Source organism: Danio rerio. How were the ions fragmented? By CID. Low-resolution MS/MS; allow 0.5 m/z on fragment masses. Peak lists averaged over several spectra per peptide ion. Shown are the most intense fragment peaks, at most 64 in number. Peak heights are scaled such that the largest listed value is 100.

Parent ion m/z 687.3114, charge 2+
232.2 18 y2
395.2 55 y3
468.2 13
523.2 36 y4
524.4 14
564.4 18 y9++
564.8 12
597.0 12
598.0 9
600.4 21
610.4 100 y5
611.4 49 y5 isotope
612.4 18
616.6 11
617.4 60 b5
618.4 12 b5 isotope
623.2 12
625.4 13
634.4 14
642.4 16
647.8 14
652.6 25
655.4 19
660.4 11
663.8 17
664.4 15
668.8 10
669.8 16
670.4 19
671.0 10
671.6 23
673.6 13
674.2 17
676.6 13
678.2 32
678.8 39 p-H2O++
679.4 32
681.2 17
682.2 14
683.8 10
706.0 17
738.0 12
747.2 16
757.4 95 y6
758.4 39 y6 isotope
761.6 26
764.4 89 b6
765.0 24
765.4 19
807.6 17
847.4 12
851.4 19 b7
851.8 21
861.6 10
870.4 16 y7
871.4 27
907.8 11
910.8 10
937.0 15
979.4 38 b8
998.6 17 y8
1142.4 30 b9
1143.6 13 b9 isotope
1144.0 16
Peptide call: DMEQLFSQYGR
Match probability: 0.99
Modified residues: none; Chemical formula: C59H88N16O20S; Theoretical neutral mass: 1372.6082 Da; Matched intensity: 50%; Backbone bonds with an ion: 8 of 10; Residues the ladder does not order: D1-M2, G10-R11